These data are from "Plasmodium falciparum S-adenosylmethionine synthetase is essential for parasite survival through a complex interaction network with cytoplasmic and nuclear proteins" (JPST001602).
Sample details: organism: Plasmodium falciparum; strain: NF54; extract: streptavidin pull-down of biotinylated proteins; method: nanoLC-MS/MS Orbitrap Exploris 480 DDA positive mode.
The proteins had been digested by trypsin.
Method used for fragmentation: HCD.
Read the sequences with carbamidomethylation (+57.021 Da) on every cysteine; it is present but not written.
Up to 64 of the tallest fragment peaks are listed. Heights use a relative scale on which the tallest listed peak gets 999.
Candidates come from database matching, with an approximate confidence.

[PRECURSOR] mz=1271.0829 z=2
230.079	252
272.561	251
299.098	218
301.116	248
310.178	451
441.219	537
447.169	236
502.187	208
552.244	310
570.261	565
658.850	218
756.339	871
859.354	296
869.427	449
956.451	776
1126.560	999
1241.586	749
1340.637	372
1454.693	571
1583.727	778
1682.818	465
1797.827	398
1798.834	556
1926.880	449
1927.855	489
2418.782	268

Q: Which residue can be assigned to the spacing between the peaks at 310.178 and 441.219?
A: The observed gap, 131.041, agrees with the residue mass of methionine (M), 131.040.

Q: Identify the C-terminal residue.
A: K (lysine).

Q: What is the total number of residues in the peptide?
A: Its length is 22 residues.

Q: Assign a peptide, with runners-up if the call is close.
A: ANDNSLEDVENVDGLSLWEMYK
Match probability: 99%

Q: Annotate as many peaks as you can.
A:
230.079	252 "internal ND"
272.561	251 "?"
299.098	218 "?"
301.116	248 "b3"
310.178	451 "y2"
441.219	537 "y3"
447.169	236 "internal WEM"
502.187	208 "b5"
552.244	310 "y4-H2O"
570.261	565 "y4"
658.850	218 "?"
756.339	871 "y5"
859.354	296 "b8"
869.427	449 "y6"
956.451	776 "y7"
1126.560	999 "y9"
1241.586	749 "y10"
1340.637	372 "y11"
1454.693	571 "y12"
1583.727	778 "y13"
1682.818	465 "y14"
1797.827	398 "y15"
1798.834	556 "y15 13C"
1926.880	449 "y16"
1927.855	489 "?"
2418.782	268 "?"